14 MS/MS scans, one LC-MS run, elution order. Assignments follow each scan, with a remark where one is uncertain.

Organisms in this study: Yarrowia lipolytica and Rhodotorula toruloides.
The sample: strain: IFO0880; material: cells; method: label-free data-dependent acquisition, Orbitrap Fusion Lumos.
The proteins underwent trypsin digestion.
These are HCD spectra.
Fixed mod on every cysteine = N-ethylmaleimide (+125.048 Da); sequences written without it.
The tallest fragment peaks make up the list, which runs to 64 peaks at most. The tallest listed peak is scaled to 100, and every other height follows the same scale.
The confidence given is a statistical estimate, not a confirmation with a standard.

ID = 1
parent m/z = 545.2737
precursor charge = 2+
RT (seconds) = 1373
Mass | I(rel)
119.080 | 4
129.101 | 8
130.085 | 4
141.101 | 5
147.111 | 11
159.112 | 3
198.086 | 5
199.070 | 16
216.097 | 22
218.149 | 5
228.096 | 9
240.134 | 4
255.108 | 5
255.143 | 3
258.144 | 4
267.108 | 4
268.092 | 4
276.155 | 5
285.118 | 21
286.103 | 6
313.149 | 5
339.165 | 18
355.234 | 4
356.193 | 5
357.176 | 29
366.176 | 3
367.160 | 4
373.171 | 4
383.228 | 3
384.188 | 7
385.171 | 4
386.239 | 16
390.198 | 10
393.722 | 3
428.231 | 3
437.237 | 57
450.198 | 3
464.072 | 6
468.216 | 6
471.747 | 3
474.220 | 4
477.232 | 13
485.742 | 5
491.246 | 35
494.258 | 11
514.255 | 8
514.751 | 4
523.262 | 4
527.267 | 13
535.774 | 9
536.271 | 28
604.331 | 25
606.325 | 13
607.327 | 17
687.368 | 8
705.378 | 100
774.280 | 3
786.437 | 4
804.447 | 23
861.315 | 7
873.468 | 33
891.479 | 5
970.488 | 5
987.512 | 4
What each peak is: 129.10 [y1-H2O], 130.09 [y1-NH3], 147.11 [y1], 198.09 [int. TN-H2O], 199.07 [b2], 216.10 [int. TN], 258.14 [y2-H2O], 268.09 [b3-H2O], 276.16 [y2], 286.10 [b3], 357.18 [a4], 367.16 [b4-H2O], 373.17 [y3-NH3], 385.17 [b4], 390.20 [y3], 393.72 [y7-H2O++], 437.24 [y8-H2O++], 474.22 [y4-NH3], 485.74 [y9-H2O++], 491.25 [y4], 536.27 [p-H2O++], 604.33 [y5], 687.37 [y6-H2O], 705.38 [y6], 786.44 [y7-H2O], 804.45 [y7], 873.47 [y8-H2O], 891.48 [y8], 970.49 [y9-H2O]
ID: TN(-nh3)SVTITNEK (70%)

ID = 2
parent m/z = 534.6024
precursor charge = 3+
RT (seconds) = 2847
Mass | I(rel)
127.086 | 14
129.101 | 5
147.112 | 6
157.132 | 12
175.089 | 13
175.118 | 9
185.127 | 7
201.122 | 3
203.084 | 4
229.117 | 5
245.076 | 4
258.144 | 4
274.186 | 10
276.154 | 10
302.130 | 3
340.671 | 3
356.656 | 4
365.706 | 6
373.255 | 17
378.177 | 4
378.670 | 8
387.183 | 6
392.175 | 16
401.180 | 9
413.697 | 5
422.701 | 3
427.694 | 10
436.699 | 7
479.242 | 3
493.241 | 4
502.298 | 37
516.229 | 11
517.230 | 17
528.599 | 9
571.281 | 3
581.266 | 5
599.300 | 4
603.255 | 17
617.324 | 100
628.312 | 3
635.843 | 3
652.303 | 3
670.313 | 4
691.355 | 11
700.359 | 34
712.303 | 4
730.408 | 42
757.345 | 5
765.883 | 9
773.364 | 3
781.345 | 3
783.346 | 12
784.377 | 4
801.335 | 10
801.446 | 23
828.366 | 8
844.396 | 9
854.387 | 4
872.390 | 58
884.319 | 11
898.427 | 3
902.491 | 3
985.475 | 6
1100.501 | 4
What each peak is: 157.13 [int. AL-CO], 175.09 [a2], 175.12 [y1], 185.13 [int. AL], 201.12 [int. LD-CO], 203.08 [b2], 229.12 [int. LD], 245.08 [int. DE], 274.19 [y2], 302.13 [b5++], 365.71 [y6++], 373.26 [y3], 392.18 [b7-H2O++], 401.18 [b7++], 427.69 [b8-H2O++], 436.70 [b8++], 493.24 [b9++], 502.30 [y4], 528.60 [p-H2O+++], 603.26 [b5], 617.32 [y5], 635.84 [y11++], 691.36 [y12-H2O++], 700.36 [y12++], 730.41 [y6], 765.88 [y13++], 783.35 [b7-H2O], 801.45 [y7], 844.40 [a8], 854.39 [b8-H2O], 872.39 [b8], 902.49 [y8], 985.48 [b9], 1100.50 [b10]
ID: AMERDPTALDEVVR (99%)

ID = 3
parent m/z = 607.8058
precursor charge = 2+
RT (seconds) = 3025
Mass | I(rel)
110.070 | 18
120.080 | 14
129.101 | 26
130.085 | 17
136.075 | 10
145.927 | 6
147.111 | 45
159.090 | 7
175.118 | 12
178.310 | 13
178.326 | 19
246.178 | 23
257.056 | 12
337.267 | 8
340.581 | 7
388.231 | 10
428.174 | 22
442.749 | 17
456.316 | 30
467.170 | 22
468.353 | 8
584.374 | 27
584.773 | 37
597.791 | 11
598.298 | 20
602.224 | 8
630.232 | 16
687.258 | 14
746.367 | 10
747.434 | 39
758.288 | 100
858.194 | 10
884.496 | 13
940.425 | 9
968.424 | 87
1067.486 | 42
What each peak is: 110.07 [imm(H)], 129.10 [y1-H2O], 130.09 [y1-NH3], 136.08 [imm(Y)], 147.11 [y1], 246.18 [y2], 428.17 [b7++], 442.75 [y8++], 456.32 [y4], 467.17 [b3], 584.37 [y6], 598.30 [p-H2O++], 630.23 [b4], 687.26 [b5], 747.43 [y7], 758.29 [b6], 884.50 [y8], 940.43 [a8], 968.42 [b8], 1067.49 [b9]
ID: CTHYGAPLVK isolated at M+1 (99%)

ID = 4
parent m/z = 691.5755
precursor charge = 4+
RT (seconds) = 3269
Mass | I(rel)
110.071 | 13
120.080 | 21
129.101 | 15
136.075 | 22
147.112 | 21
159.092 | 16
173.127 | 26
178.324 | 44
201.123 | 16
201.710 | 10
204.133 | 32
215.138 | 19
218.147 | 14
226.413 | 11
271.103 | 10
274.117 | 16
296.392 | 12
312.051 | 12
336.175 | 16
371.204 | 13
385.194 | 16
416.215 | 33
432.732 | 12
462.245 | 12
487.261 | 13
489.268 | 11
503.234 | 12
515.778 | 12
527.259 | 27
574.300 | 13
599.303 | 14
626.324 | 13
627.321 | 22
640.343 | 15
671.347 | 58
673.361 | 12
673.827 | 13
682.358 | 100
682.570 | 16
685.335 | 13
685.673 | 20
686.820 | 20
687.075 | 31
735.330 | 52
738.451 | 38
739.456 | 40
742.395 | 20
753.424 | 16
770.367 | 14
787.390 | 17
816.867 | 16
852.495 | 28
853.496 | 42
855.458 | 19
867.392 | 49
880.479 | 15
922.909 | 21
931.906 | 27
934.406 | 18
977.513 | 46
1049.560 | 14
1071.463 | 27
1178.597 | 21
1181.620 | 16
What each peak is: 110.07 [imm(H)], 129.10 [y1-H2O], 136.08 [imm(Y)], 147.11 [y1], 159.09 [imm(W)], 204.13 [y2], 385.19 [b8-H2O++], 416.22 [y4], 686.82 [p-H2O++++], 687.08 [p-H2O++++ 13C], 735.33 [y13++], 770.37 [b8-NH3], 787.39 [b8], 816.87 [y14++], 867.39 [y15++], 922.91 [y16-H2O++], 931.91 [y16++], 934.41 [y8], 1071.46 [y9]
ID: QGSKPTSTIETYGNNIHMNWSPDGK isolated at M+1 (90%)

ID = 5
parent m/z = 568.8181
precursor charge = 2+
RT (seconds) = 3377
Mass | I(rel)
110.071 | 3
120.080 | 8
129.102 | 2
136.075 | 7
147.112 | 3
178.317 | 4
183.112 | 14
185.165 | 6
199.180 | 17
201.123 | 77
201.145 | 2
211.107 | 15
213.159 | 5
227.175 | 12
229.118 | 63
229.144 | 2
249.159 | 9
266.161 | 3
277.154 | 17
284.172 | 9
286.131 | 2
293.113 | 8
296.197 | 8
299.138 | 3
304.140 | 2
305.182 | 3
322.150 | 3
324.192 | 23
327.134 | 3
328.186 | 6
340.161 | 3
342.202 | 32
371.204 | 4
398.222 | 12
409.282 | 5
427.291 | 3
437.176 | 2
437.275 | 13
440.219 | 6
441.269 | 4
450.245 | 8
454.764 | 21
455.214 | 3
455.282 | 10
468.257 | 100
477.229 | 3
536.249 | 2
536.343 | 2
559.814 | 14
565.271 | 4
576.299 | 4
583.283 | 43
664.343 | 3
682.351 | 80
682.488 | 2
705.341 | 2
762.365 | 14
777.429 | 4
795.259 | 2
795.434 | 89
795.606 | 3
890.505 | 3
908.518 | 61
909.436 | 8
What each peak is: 110.07 [imm(H)], 129.10 [y1-H2O], 147.11 [y1], 185.17 [int. VI-CO], 199.18 [int. IL-CO], 201.12 [a2], 211.11 [b2-H2O], 213.16 [int. VI], 227.18 [int. IL], 229.12 [b2], 266.16 [y2-H2O], 284.17 [y2], 304.14 [int. PSH-H2O], 322.15 [int. PSH], 324.19 [b3-H2O], 328.19 [int. LVD], 342.20 [b3], 371.20 [y3], 398.22 [y7++], 427.29 [a4], 437.18 [int. DPSH], 437.28 [b4-H2O], 441.27 [int. ILVD], 450.25 [y4-H2O], 454.76 [y8++], 455.28 [b4], 468.26 [y4], 536.34 [b5-H2O], 559.81 [p-H2O++], 565.27 [y5-H2O], 583.28 [y5], 664.34 [y6-H2O], 682.35 [y6], 777.43 [y7-H2O], 795.43 [y7], 890.51 [y8-H2O], 908.52 [y8]
ID: EVILVDPSHK (99%)

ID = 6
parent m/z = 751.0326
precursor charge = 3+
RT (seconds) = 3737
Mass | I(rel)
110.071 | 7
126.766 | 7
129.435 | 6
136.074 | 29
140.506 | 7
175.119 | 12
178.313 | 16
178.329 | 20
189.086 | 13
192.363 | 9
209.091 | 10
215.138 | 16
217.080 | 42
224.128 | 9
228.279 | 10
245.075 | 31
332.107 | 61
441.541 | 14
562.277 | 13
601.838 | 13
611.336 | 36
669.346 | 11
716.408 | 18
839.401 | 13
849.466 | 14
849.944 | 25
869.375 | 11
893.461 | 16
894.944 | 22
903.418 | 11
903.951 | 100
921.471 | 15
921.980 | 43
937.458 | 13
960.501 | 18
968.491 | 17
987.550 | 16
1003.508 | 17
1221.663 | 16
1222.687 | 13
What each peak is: 110.07 [imm(H)], 136.07 [imm(Y)], 175.12 [y1], 217.08 [a2], 245.08 [b2], 611.34 [y12++], 716.41 [y7], 849.47 [y16++], 921.47 [y18++], 921.98 [y18++ 13C], 987.55 [y10], 1221.66 [y12]
ID: DEYGSYVVDPHTAVGLSVANR isolated at M+2 (85%)

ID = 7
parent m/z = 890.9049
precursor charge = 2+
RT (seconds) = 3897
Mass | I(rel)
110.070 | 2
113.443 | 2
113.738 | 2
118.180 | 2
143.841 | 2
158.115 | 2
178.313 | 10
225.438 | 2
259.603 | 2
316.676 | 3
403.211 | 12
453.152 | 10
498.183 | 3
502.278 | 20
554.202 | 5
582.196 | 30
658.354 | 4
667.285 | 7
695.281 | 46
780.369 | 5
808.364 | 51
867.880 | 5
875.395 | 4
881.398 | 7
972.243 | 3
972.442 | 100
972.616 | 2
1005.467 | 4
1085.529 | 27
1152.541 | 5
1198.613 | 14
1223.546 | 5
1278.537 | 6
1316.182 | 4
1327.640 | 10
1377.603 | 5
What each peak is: 110.07 [imm(H)], 403.21 [y3], 453.15 [b3], 502.28 [y4], 554.20 [a4], 582.20 [b4], 667.29 [a5], 695.28 [b5], 780.37 [a6], 808.36 [b6], 875.40 [y7], 881.40 [p-H2O++], 972.44 [y8], 1085.53 [y9], 1198.61 [y10], 1278.54 [b10], 1377.60 [b11]
ID: CSHELLPEEDVPMR isolated at M+1 (99%)

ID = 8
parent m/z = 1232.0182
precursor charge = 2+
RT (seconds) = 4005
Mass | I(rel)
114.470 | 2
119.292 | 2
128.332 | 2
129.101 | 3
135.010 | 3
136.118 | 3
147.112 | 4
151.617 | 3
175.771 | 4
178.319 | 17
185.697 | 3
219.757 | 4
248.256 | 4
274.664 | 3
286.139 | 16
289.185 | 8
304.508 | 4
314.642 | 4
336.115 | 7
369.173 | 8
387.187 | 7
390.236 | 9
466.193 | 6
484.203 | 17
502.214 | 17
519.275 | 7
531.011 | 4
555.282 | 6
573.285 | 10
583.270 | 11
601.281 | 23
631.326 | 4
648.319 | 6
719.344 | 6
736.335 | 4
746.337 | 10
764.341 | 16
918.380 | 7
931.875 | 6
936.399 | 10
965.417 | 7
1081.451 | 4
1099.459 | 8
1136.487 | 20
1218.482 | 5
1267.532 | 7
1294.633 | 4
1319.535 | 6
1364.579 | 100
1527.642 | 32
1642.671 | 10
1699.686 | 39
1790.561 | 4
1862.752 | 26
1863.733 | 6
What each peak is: 129.10 [y1-H2O], 147.11 [y1], 286.14 [b3], 289.19 [y3], 369.17 [b4-H2O], 387.19 [b4], 390.24 [y4], 484.20 [b5-H2O], 502.21 [b5], 519.28 [y5], 573.29 [a6], 583.27 [b6-H2O], 601.28 [b6], 648.32 [y6], 719.34 [y7], 746.34 [b7-H2O], 764.34 [b7], 918.38 [b9-H2O], 936.40 [b9], 1081.45 [b10-H2O], 1099.46 [b10], 1136.49 [y20-NH3++]
ID: DGLTDVYGDYPM(ox)GNCAEETAAK isolated at M+2 (95%)

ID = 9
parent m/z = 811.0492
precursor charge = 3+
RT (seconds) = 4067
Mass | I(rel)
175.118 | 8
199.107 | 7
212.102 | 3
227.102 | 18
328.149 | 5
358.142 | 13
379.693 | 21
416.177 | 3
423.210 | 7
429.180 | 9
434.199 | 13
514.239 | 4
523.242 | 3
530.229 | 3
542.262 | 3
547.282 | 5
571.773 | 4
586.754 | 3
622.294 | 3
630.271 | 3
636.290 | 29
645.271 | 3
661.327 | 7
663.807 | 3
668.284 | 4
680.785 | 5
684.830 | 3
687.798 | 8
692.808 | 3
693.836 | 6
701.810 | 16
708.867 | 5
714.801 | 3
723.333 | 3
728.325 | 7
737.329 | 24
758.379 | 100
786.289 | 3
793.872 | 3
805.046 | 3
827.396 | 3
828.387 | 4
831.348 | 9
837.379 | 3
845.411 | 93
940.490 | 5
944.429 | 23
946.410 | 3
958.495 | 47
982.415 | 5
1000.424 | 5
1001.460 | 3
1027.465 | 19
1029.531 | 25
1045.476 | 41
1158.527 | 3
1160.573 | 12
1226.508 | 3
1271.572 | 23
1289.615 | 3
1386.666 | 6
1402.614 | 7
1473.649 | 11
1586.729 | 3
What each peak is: 175.12 [y1], 199.11 [int. TP], 212.10 [int. PN], 227.10 [int. PE], 328.15 [int. TPE], 358.14 [int. PEM], 379.69 [y7++], 423.21 [y8++], 429.18 [int. PEMA], 434.20 [y4], 542.26 [int. PEMAL], 547.28 [y5], 661.33 [y6], 684.83 [y13-H2O++], 693.84 [y13++], 758.38 [y7], 827.40 [y8-H2O], 828.39 [y8-NH3], 845.41 [y8], 940.49 [y9-H2O], 958.50 [y9], 1029.53 [y10], 1160.57 [y11], 1289.62 [y12], 1386.67 [y13]
ID: VCANH(ox)YITPEMALSPNIGSDR isolated at M+2 (90%); or VCANHYITP(ox)EMALSPNIGSDR isolated at M+2 (10%)
The fragments leave the site open.

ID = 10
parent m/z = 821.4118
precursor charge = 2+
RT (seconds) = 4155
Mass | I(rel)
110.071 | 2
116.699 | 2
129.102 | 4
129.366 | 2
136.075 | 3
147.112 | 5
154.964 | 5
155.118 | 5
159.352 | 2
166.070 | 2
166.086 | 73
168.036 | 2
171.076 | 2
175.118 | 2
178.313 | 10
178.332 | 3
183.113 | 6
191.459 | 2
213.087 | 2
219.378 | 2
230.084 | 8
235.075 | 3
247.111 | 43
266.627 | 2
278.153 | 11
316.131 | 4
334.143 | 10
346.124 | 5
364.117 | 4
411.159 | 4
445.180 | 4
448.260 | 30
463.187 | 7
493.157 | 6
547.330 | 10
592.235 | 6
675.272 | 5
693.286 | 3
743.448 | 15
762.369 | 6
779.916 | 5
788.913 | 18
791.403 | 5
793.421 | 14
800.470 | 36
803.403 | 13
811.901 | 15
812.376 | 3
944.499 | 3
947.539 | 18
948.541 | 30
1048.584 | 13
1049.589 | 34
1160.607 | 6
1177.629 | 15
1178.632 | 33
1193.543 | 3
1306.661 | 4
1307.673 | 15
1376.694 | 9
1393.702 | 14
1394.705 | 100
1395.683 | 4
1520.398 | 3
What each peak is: 129.10 [y1-H2O], 147.11 [y1], 183.11 [b2-CH4SO], 247.11 [b2], 278.15 [y2], 316.13 [b3-H2O], 334.14 [b3], 346.12 [int. SEE], 364.12 [int. M(ox)SE], 445.18 [b4-H2O], 448.26 [y4], 463.19 [b4], 493.16 [int. M(ox)SEE], 547.33 [y5], 743.45 [y7], 800.47 [y8], 811.90 [p-NH3++], 947.54 [y9], 948.54 [y9 13C], 1048.58 [y10], 1049.59 [y10 13C], 1160.61 [y11-NH3], 1177.63 [y11], 1178.63 [y11 13C], 1306.66 [y12], 1307.67 [y12 13C], 1393.70 [y13], 1394.71 [y13 13C]
ID: VM(ox)SEETFGPVVGIMK isolated at M+2 (99%)

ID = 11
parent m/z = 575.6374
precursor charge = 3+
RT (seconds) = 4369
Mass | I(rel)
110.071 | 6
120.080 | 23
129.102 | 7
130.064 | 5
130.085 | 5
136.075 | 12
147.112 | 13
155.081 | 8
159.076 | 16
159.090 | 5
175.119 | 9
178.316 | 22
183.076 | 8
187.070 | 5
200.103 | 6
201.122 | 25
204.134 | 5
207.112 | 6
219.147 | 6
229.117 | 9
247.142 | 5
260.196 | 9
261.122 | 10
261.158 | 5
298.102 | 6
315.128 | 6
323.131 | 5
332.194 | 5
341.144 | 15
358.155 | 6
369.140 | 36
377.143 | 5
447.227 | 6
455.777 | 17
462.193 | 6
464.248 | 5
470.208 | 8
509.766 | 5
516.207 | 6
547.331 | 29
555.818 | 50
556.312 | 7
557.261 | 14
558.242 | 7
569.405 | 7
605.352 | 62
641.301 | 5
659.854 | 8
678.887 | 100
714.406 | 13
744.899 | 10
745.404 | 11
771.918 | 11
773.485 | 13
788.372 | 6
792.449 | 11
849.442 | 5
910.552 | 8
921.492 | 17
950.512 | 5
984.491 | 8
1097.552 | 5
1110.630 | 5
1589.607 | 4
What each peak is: 110.07 [imm(H)], 120.08 [imm(F)], 129.10 [y1-H2O], 130.09 [y1-NH3], 147.11 [y1], 155.08 [a2], 159.08 [int. AD-CO], 183.08 [b2], 187.07 [int. AD], 219.15 [int. FV-CO], 247.14 [int. FV], 260.20 [y2], 298.10 [b3], 341.14 [a4], 369.14 [b4], 447.23 [int. FVAE], 455.78 [y8++], 516.21 [b5], 555.82 [y10++], 569.41 [y5], 605.35 [y11++], 678.89 [y12++], 714.41 [y13++], 771.92 [y14++], 773.49 [y7], 910.55 [y8], 1110.63 [y10]
ID: (pyro)-EADAFVAEHGFPVIIK (75%)

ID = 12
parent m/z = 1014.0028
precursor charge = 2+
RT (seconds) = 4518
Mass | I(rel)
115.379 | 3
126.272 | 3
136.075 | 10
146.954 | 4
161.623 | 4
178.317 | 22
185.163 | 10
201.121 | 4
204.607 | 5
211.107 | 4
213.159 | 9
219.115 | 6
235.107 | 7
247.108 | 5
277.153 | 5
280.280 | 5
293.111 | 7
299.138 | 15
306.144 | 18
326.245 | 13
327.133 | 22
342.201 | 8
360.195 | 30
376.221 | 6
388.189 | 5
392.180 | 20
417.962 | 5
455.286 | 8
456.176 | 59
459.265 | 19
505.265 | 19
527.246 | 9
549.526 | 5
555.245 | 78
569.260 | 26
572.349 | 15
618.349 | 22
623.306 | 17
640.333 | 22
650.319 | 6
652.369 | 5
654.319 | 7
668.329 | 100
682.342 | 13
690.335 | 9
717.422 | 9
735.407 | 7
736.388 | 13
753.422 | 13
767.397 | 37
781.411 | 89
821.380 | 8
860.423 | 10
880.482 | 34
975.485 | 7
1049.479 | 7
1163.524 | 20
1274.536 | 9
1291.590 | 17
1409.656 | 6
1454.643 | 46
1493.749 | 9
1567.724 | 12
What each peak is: 136.08 [imm(Y)], 185.16 [a2], 213.16 [b2], 360.20 [b3], 376.22 [int. VLY], 459.27 [b4], 572.35 [b5], 690.34 [y6], 735.41 [b6], 821.38 [y7], 1049.48 [y9], 1163.52 [y10], 1274.54 [y11-NH3], 1291.59 [y11], 1454.64 [y12], 1567.72 [y13]
ID: VLM(ox)VLYQNDIMDEDAIK isolated at M+1 (90%)

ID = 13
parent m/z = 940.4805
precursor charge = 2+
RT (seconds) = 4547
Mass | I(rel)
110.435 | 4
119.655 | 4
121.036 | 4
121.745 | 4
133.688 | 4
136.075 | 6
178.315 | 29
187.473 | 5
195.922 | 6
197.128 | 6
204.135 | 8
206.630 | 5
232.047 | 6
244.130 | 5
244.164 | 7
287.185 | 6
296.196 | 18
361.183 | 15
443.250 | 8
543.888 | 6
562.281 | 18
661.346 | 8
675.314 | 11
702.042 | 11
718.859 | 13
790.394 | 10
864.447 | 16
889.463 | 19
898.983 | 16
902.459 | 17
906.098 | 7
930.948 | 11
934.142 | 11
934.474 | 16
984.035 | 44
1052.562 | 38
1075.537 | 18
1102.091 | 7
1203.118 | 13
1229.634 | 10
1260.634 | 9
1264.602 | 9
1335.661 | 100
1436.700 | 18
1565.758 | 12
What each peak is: 136.08 [imm(Y)], 197.13 [b2-H2O], 204.14 [y2], 244.13 [int. VGS], 296.20 [b3-H2O], 443.25 [b4], 562.28 [y6], 661.35 [y7], 675.31 [int. PYWVE], 718.86 [y13++], 790.39 [y8], 889.46 [y9], 1075.54 [y10], 1335.66 [y12], 1436.70 [y13], 1565.76 [y14]
ID: LTVQ(deam)TPYWVEVGSVDGK isolated at M+1 (90%)

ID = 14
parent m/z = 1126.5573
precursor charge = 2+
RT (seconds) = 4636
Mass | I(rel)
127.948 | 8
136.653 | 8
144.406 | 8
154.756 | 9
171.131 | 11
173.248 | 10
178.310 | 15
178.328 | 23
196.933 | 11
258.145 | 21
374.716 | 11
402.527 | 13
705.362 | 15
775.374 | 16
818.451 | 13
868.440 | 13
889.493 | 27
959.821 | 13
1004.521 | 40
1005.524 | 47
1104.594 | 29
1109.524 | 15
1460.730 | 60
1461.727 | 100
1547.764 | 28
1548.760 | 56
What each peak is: 258.15 [b3], 705.36 [b7], 775.37 [b8-NH3], 818.45 [y8], 889.49 [y9], 1004.52 [y10], 1005.52 [y10 13C], 1460.73 [y14], 1461.73 [y14 13C], 1547.76 [b15]
ID: SIGVSNFSPEMVDAITEATGVK (90%)